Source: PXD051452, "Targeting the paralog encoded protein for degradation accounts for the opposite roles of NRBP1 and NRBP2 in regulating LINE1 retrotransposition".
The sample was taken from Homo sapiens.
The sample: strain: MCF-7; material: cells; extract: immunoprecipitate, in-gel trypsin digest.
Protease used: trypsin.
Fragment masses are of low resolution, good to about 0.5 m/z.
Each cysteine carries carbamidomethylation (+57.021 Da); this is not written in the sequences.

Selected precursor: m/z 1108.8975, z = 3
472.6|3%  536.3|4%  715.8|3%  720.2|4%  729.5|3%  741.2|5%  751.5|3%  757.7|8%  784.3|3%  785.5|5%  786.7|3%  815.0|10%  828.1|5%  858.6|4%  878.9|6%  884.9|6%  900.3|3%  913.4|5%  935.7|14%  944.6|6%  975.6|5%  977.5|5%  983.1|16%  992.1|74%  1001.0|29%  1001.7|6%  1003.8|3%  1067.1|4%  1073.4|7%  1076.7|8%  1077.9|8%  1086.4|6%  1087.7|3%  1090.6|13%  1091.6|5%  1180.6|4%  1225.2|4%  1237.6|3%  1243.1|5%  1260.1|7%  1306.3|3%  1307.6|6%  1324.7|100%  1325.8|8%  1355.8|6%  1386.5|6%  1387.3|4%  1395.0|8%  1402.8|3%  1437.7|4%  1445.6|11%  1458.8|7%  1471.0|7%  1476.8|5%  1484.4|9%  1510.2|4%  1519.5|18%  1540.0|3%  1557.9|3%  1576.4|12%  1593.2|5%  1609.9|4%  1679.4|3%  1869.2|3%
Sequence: NIEM(+15.99)TQEDVRLIGLSATLPNYEDVATFLR
Certainty: 0.90
Share of listed intensity explained: 53% | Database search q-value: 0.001 | Precursor neutral mass: 3323.671 Da | Residues whose order the peaks leave open: N1-D8, V9-I12, G13-L14, A16-T17, P19-A25, L28-R29
Labelled peaks:
* 536.3 = y4
* 815.0 = b14++
* 858.6 = b15++
* 944.6 = b17++
* 977.5 = b8
* 992.1 = b18-H2O++
* 1001.0 = b18++
* 1307.6 = y11-NH3
* 1324.7 = y11
* 1325.8 = y11 isotope
* 1395.0 = b25++
* 1437.7 = y12
* 1445.6 = b26++
* 1458.8 = b12
* 1519.5 = b27++
* 1609.9 = y14